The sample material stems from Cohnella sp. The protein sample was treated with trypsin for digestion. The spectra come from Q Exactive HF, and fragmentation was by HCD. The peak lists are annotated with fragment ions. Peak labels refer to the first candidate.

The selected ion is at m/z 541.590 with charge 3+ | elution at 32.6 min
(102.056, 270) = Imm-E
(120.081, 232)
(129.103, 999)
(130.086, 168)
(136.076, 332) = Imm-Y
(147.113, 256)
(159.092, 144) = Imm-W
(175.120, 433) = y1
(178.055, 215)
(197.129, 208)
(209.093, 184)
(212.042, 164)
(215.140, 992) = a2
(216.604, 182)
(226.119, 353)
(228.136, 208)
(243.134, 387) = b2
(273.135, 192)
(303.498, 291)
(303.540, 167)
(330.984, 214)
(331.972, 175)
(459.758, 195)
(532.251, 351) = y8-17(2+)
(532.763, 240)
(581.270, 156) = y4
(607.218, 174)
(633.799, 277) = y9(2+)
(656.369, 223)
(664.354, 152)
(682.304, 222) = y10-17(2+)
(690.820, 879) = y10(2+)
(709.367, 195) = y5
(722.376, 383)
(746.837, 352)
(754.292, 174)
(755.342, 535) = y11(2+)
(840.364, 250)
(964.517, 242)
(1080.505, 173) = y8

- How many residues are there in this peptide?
  Residues: 12.

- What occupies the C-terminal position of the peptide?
  Arginine, R.

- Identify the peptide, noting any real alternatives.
  LENWQQDKQYDR, 99%

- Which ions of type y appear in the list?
  y1, y4, y5, y8, y9, y10 and y11.

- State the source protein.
  HPr kinase/phosphorylase (hprK, A0A3D9I6W2, Cohnella phaseoli), residues 233 to 244 (other genes whose proteins hold it: 1).